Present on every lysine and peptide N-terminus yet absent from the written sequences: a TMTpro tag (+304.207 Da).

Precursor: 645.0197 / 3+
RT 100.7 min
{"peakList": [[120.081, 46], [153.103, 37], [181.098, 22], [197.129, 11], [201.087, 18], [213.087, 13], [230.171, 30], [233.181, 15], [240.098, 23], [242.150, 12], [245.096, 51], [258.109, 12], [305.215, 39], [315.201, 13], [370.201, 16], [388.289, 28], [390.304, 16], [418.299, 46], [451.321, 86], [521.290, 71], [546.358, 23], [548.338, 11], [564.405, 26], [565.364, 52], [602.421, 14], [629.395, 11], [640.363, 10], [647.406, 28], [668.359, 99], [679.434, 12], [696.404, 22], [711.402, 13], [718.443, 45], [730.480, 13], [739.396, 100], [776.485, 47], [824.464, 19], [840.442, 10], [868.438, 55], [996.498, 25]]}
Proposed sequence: TDFAEQLGAMNK
Match probability: 99%
Could also be: nothing close
Error: +5.2 ppm
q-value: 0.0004
Precursor neutral mass: 1932.037 Da
Order not shown by the fragments: T1-D2, G8-A9
Fragment assignments:
m/z 451.321: y_1
m/z 565.364: y_2
m/z 696.404: y_3
m/z 824.464: y_5
m/z 521.290: b_2
m/z 668.359: b_3
m/z 739.396: b_4
m/z 868.438: b_5
m/z 996.498: b_6
m/z 548.338: y_2-NH3
m/z 640.363: a_3
m/z 711.402: a_4
m/z 840.442: a_5
m/z 201.087: int(AE)
m/z 240.098: int(EQ-H2O)
m/z 242.150: int(QL)
m/z 258.109: int(EQ)
m/z 120.081: immonium F
m/z 305.215: whole tag
Probable co-eluting peptide: LQTAPVPM(+15.99)PDLK (3+), giving b_2 546.358, y_2 564.405, b_3 647.406, y_3 679.434, b_4 718.443, y_4 776.485

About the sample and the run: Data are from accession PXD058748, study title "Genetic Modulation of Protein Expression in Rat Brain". Sample species: Rattus norvegicus. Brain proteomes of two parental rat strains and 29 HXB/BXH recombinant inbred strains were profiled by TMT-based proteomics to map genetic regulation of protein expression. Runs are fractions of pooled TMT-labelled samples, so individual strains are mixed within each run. The sample: material: whole brain. The protease here was trypsin. The spectra come from Orbitrap Fusion, and fragmentation was by HCD.